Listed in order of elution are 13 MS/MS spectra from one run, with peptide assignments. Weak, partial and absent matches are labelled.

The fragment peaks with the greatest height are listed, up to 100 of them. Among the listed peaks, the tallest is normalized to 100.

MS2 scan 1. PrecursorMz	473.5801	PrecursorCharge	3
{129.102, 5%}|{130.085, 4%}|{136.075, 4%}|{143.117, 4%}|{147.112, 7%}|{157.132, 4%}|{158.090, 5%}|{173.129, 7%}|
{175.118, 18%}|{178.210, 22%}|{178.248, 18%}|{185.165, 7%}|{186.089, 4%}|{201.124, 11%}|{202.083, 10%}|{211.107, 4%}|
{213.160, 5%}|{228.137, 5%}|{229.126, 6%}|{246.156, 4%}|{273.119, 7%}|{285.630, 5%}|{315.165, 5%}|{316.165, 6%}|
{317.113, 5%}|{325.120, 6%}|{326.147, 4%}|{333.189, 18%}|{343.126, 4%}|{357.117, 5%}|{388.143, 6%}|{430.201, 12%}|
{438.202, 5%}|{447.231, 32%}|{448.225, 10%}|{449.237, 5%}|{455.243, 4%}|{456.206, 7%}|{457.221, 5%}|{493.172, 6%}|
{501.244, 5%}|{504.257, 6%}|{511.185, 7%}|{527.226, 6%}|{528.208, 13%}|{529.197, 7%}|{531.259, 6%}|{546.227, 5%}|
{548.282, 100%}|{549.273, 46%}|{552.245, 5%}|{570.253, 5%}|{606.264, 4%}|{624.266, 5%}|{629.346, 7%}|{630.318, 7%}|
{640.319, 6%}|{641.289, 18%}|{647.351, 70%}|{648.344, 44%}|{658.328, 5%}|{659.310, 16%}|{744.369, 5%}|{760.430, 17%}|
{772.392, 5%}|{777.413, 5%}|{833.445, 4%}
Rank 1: INSN(deam)ASAIVTNSAR
Confidence: likely
Alternative assignments: IN(deam)SNASAIVTNSAR (unlikely)
Neutral mass: 1417.718 Da
What each peak is (best match):
y1-NH3: 158.090
int. VT-CO: 173.129
y1: 175.118
int. IV-CO: 185.165
int. VT: 201.124
int. NS: 202.083
b2-NH3: 211.107
int. IV: 213.160
b2: 228.137
y2-NH3: 229.126
y2: 246.156
int. NSA: 273.119
b3: 315.165
y3-NH3: 316.165
int. NSN(deam): 317.113
y3: 333.189
b4: 430.201
y4: 447.231
y5-NH3: 531.259
y5: 548.282
b6-H2O: 570.253
y6-H2O: 629.346
y6-NH3: 630.318
b7-H2O: 641.289
y6: 647.351
b7: 659.310
y7: 760.430
b8: 772.392

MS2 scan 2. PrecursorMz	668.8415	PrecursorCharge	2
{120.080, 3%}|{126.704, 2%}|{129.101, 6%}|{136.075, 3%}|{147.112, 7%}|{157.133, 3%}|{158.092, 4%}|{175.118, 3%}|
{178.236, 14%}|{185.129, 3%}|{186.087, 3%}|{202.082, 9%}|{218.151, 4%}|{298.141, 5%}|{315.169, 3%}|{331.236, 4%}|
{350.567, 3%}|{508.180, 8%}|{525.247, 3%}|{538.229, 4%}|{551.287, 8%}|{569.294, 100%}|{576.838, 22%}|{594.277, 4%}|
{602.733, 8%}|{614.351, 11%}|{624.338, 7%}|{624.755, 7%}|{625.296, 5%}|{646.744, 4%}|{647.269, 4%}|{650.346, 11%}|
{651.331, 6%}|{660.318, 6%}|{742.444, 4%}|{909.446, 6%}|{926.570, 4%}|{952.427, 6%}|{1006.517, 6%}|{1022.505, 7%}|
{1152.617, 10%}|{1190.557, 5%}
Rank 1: SNLLDDQPTLAK and a sodium ion in place of a proton (+21.982 Da), position not fixed by the fragments
Confidence: probable
Alternative assignments: none
Neutral mass: 1335.668 Da
What each peak is:
y1-H2O: 129.101
y1: 147.112
b2: 202.082
y2: 218.151
b3-NH3: 298.141
b3: 315.169
y3: 331.236
p-NH3^2: 660.318
y8: 909.446
y9: 1022.505
b11: 1190.557

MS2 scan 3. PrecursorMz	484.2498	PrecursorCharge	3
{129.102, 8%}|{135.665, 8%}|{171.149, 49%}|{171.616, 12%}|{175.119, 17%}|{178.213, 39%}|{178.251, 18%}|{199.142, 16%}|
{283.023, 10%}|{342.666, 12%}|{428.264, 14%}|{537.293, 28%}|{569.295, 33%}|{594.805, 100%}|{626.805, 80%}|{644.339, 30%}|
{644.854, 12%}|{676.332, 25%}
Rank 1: VVDQLIADVRER with a calcium ion in place of two protons (+37.947 Da) (unlocalised)
Confidence: possible
Alternative assignments: none
Neutral mass: 1449.728 Da
What each peak is:
a2: 171.149
y1: 175.119
b2: 199.142
b5-H2O: 537.293
y9^2: 569.295
y10^2: 626.805
y11^2: 676.332

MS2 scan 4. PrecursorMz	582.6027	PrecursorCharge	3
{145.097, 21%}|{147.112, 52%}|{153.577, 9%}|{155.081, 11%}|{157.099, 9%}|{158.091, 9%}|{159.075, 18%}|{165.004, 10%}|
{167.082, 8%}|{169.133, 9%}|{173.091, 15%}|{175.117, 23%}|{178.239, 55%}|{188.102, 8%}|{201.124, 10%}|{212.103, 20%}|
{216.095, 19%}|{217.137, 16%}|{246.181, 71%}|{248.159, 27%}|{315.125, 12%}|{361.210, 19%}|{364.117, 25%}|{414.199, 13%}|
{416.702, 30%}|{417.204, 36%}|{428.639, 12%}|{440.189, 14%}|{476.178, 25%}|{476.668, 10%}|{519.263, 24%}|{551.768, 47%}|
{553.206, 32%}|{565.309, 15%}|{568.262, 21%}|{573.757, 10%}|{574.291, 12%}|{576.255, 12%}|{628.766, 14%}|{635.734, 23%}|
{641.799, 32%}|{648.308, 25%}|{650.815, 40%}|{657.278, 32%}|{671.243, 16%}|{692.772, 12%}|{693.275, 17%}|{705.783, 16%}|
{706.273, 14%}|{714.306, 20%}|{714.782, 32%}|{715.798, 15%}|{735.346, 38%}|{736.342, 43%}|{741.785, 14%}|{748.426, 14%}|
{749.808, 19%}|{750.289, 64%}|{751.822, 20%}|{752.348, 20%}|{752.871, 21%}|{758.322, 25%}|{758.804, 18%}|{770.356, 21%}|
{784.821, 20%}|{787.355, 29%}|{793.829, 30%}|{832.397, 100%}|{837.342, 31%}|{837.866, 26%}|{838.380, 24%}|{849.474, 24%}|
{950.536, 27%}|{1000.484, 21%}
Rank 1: no confident match
Neutral mass: 1744.786 Da

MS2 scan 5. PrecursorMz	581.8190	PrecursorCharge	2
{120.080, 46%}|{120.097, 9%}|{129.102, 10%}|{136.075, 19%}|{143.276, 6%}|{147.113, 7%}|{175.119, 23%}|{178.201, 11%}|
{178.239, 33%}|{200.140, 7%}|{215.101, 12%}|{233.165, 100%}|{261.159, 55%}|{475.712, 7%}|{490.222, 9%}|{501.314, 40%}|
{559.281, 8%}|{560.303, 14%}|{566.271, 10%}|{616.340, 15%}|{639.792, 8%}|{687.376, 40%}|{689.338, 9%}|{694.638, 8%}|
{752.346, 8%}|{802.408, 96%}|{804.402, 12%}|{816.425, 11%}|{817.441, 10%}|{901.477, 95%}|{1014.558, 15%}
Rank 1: FLVDADGAVVR at M+1
Confidence: confident
Alternative assignments: none
Intensity explained: 71% | Bond coverage: 7 of 10 | Neutral mass: 1161.623 Da (M+1 peak)
What each peak is:
immonium F: 120.080
y1: 175.119
int. VD: 215.101
a2: 233.165
b2: 261.159
y5: 501.314
y6: 616.340
y7: 687.376
y8: 802.408
y9: 901.477
y10: 1014.558

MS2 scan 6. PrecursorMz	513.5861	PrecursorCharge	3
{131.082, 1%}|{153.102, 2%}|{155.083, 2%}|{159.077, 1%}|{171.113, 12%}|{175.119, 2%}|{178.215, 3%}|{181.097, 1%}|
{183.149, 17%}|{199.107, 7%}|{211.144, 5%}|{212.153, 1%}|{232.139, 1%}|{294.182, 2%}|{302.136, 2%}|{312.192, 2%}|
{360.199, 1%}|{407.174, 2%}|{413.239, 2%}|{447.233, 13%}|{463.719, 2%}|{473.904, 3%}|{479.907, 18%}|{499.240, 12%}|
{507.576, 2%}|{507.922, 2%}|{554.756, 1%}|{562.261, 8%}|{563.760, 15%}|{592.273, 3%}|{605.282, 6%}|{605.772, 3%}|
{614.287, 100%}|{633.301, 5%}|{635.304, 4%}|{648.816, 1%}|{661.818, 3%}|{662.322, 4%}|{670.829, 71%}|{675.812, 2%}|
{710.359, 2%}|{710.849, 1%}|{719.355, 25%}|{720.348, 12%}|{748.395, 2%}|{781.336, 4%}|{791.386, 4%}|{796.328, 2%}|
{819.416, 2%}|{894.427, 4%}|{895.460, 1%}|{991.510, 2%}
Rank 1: TPITEAIASADSQGR and a sodium ion in place of a proton (+21.982 Da), position not fixed by the fragments
Confidence: probable
Alternative assignments: none
Neutral mass: 1537.736 Da
What each peak is:
int. AS-CO: 131.082
int. AS: 159.077
a2: 171.113
y1: 175.119
b2-H2O: 181.097
int. PI-CO: 183.149
b2: 199.107
int. PI: 211.144
y2: 232.139
b3-H2O: 294.182
b3: 312.192
y3: 360.199
b4: 413.239
y4: 447.233
y14^3: 479.907
p-H2O^3: 507.576
y11-H2O^2: 554.756
y5: 562.261
y11^2: 563.760
y12-H2O^2: 605.282
y12-NH3^2: 605.772
y12^2: 614.287
y6: 633.301
b6: 635.304
y13-H2O^2: 661.818
y13-NH3^2: 662.322
y13^2: 670.829
y14-H2O^2: 710.359
y14-NH3^2: 710.849
y14^2: 719.355
b7: 748.395
b8: 819.416

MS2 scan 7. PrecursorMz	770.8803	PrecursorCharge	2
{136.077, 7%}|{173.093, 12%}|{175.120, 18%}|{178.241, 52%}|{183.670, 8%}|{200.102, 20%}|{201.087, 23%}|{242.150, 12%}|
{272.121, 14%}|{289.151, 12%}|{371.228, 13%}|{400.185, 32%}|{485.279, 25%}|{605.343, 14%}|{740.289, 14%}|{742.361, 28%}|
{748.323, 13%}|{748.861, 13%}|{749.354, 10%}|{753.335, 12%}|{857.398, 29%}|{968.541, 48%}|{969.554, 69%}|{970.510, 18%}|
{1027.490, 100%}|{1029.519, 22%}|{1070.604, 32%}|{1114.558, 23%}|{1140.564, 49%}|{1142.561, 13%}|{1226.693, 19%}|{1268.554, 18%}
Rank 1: AEAQIGLDTYTAMR at M+1
Confidence: confident
Alternative assignments: none
Intensity explained: 39% | Bond coverage: 7 of 13 | Neutral mass: 1539.746 Da (M+1 peak)
What each peak is:
immonium Y: 136.077
a2: 173.093
y1: 175.120
b2: 201.087
b3: 272.121
b4: 400.185
y6: 742.361
y7: 857.398
y9: 1027.490
y10: 1140.564

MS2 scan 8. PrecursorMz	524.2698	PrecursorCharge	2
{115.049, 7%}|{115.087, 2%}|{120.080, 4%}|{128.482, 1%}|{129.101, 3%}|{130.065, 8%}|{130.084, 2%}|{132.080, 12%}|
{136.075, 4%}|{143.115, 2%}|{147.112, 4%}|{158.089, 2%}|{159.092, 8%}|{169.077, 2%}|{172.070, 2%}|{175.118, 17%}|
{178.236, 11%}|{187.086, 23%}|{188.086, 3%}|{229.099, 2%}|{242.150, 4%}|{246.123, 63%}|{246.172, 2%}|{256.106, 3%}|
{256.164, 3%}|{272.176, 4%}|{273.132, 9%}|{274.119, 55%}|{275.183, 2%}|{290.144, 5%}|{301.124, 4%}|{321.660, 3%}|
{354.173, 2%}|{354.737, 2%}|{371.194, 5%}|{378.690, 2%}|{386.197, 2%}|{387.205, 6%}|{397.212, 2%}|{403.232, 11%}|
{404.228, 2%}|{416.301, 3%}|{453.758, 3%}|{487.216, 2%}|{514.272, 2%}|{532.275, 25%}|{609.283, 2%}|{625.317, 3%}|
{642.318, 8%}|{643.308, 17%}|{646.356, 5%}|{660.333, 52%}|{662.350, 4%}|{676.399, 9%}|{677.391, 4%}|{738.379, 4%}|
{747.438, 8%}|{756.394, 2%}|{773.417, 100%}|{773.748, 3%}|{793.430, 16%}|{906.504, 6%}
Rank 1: SWLQEIDR at M+1
Confidence: confident
Alternative assignments: none
Intensity explained: 66% | Bond coverage: 6 of 7 | Neutral mass: 1046.525 Da (M+1 peak)
What each peak is:
immonium W: 159.092
y1: 175.118
int. LQ: 242.150
a2: 246.123
b2-H2O: 256.106
b2: 274.119
y2: 290.144
y5-H2O^2: 321.660
int. LQE: 371.194
b3: 387.205
y3: 403.232
y4: 532.275
y5-H2O: 642.318
y5-NH3: 643.308
y5: 660.333
y6-NH3: 756.394
y6: 773.417

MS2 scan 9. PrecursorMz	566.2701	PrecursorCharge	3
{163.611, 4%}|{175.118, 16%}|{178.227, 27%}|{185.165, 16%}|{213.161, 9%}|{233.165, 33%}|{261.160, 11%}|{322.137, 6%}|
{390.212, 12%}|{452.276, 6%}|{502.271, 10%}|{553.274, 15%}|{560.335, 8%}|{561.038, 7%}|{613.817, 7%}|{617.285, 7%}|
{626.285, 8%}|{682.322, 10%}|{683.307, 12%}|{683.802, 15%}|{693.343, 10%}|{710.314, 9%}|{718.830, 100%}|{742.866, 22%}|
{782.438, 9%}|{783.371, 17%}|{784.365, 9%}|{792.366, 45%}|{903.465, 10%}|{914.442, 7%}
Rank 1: LFANGEFLTEYSGAR, carrying a sodium ion in place of a proton (+21.982 Da) at an undetermined site
Confidence: probable
Alternative assignments: none
Neutral mass: 1695.788 Da
What each peak is:
y1: 175.118
a2: 233.165
b2: 261.160
y4: 390.212
y5: 553.274
y11-H2O^2: 617.285
y11^2: 626.285
y6: 682.322
y12^2: 683.307
y12^2+i: 683.802
y13-NH3^2: 710.314
y13^2: 718.830
y7: 783.371
y14^2: 792.366
b8: 914.442

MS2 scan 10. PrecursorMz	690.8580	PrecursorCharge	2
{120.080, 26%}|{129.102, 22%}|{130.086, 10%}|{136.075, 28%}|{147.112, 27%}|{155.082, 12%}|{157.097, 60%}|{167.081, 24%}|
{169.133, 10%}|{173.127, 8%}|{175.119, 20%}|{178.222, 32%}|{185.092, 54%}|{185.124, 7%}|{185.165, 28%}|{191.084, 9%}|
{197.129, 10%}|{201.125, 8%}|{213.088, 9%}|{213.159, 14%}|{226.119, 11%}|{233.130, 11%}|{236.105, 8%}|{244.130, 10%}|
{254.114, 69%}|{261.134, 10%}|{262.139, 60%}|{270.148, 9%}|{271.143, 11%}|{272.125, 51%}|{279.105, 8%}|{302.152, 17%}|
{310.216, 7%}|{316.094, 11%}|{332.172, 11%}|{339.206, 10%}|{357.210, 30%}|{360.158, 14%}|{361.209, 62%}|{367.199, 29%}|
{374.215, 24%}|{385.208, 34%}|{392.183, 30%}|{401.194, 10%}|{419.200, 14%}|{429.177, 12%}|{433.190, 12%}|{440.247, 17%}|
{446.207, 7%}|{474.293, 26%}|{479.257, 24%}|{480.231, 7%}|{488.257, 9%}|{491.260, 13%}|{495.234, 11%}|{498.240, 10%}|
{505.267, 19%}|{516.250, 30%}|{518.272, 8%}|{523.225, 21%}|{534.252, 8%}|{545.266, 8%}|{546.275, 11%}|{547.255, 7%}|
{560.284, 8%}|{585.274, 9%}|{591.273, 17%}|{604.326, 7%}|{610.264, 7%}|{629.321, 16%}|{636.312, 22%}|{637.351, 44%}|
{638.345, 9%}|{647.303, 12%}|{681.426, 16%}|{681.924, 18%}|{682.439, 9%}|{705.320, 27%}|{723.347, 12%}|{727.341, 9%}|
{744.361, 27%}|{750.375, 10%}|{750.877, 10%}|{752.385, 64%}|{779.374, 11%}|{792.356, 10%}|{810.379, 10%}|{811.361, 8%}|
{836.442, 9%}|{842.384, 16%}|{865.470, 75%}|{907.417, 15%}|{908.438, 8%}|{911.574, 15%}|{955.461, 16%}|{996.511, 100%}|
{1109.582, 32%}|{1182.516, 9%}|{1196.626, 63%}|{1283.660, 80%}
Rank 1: PSSLMIDYIVDK
Confidence: confident
Alternative assignments: none
Mass error: +0.6 ppm | Intensity explained: 61% | Bond coverage: 11 of 11 | Neutral mass: 1379.701 Da
What each peak is:
y1-H2O: 129.102
y1-NH3: 130.086
immonium Y: 136.075
y1: 147.112
a2: 157.097
b2-H2O: 167.081
int. SL-CO: 173.127
b2: 185.092
int. IV-CO: 185.165
int. SL: 201.125
int. IV: 213.159
a3: 244.130
b3-H2O: 254.114
y2: 262.139
b3: 272.125
int. MID: 360.158
y3: 361.209
b4-H2O: 367.199
b4: 385.208
int. IDY: 392.183
int. SSLM: 419.200
y4: 474.293
a5: 488.257
b5-H2O: 498.240
int. IDYI: 505.267
b5: 516.250
int. MIDY: 523.225
y5: 637.351
b7: 744.361
y6: 752.385
y7: 865.470
b8: 907.417
y8: 996.511
y9: 1109.582
y10: 1196.626
y11: 1283.660

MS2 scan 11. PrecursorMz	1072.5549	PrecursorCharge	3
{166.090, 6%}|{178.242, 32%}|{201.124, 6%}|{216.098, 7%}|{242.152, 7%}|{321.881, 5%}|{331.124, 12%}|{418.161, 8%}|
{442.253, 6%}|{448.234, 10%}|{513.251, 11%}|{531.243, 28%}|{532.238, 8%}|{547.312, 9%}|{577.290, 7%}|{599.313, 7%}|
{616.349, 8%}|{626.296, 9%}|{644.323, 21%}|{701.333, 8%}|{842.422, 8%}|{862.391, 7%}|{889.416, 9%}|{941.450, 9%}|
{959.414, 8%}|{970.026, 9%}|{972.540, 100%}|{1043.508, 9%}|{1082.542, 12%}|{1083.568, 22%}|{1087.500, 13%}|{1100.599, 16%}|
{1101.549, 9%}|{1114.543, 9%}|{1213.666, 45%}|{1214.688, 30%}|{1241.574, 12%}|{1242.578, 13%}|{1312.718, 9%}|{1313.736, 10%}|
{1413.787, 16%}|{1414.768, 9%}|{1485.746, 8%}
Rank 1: LSSQDIPTPYNGSLEQATVIQPSQIVDSVK at M+1
Confidence: likely
Alternative assignments: LSSQDIPTPYN(deam)GSLEQATVIQPSQIVDSVK (unlikely)
Neutral mass: 3214.643 Da (M+1 peak)
What each peak is (best match):
b2: 201.124
int. SQ: 216.098
int. IQ: 242.152
int. SQD: 331.124
y4: 448.234
b5: 531.243
y5: 547.312
b6: 644.323
b8: 842.422
y9: 972.540
y10-NH3: 1083.568
y10: 1100.599
y11: 1213.666
y13: 1413.787

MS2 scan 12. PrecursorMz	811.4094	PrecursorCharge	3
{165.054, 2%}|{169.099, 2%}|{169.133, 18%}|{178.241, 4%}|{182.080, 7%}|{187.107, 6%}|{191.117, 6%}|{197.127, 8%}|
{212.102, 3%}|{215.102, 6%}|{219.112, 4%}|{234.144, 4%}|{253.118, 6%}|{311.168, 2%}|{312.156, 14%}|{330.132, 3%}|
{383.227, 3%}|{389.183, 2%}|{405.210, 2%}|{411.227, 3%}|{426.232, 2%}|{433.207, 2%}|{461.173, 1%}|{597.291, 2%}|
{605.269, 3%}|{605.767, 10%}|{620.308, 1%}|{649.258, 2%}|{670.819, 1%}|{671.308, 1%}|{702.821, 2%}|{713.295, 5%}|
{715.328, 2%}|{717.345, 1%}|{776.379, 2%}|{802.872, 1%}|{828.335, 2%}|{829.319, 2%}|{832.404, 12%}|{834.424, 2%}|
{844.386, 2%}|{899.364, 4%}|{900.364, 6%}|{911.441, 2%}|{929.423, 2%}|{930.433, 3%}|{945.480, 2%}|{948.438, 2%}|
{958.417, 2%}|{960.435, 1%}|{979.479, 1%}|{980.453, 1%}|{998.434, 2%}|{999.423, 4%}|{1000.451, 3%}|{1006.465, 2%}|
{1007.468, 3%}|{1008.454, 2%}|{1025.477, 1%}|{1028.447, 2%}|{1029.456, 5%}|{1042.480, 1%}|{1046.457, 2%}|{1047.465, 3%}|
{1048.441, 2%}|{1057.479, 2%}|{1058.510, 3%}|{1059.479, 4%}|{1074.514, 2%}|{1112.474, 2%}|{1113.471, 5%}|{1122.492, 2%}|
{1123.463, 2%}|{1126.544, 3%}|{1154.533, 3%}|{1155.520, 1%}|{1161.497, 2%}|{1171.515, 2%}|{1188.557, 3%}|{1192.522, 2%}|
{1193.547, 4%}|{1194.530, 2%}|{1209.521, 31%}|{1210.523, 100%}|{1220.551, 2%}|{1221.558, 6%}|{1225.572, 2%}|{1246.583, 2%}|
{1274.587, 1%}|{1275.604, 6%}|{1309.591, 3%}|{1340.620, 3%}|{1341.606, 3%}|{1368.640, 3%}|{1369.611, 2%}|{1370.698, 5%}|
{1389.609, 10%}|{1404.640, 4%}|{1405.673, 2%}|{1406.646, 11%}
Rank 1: DVDMVM(ox)QILPTNLIPDDTEKK at M+1
Confidence: unlikely
Alternative assignments: none
Neutral mass: 2431.206 Da (M+1 peak)
What each peak is:
a2: 187.107
b2: 215.102
b3: 330.132
b4: 461.173
y6-H2O: 717.345
y7: 832.404
y8: 945.480
y12: 1370.698

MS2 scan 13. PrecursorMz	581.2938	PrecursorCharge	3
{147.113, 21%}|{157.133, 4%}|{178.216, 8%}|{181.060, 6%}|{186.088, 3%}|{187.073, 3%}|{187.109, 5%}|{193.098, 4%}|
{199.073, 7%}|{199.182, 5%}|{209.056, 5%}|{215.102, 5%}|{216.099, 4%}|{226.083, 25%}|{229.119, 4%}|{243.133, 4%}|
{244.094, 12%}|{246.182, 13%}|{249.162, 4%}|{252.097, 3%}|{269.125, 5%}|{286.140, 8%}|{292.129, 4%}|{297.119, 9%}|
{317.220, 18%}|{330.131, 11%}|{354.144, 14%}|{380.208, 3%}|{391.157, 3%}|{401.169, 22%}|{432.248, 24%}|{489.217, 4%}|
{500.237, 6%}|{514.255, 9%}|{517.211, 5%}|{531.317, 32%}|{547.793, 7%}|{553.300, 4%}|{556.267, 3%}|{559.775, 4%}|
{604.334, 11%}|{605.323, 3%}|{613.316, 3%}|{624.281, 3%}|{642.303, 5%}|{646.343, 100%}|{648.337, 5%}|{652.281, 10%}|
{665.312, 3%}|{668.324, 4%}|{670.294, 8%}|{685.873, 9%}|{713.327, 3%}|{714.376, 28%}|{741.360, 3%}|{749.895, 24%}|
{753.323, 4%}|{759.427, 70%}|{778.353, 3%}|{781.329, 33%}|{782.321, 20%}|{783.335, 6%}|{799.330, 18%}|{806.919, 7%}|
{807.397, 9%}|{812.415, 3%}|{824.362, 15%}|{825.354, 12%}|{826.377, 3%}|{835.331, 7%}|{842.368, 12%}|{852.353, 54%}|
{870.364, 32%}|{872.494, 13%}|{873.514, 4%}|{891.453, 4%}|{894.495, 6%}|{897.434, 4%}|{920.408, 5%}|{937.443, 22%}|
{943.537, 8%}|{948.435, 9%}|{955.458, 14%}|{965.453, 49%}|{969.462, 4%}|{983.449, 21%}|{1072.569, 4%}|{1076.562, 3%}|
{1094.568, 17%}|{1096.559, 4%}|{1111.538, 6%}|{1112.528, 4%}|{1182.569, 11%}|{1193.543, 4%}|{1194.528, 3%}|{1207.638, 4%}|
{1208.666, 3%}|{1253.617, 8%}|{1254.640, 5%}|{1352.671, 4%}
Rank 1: ENAGYIEALLDVDAVK and a sodium ion in place of a proton (+21.982 Da), position not fixed by the fragments
Confidence: probable
Alternative assignments: none
Neutral mass: 1740.860 Da
What each peak is:
y1: 147.113
int. NA: 186.088
int. DA: 187.073
int. DV-CO: 187.109
int. DV: 215.102
a2: 216.099
b2-H2O: 226.083
int. LD: 229.119
b2: 244.094
y2: 246.182
int. VDA: 286.140
int. AGY: 292.129
b3-H2O: 297.119
y3: 317.220
int. DVD: 330.131
b4-H2O: 354.144
int. DVDA: 401.169
y4: 432.248
b5-H2O: 517.211
y5: 531.317
y10^2: 547.793
y11^2: 604.334
y6: 646.343
y12^2: 685.873
y13^2: 714.376
y14^2: 749.895
y7: 759.427
b7: 799.330
y15^2: 806.919
a8: 842.368
b8-H2O: 852.353
b8: 870.364
y9: 943.537
a9: 955.458
b9: 983.449
y10-H2O: 1076.562
y10: 1094.568
b11-H2O: 1193.543
b11-NH3: 1194.528

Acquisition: Sample organism: Pyropia haitanensis. Conditions of this sample: material: thalli; treatment: desiccation to 5% relative water content. Digested with trypsin. Acquisition details: instrument Orbitrap Fusion Lumos, fragmentation HCD.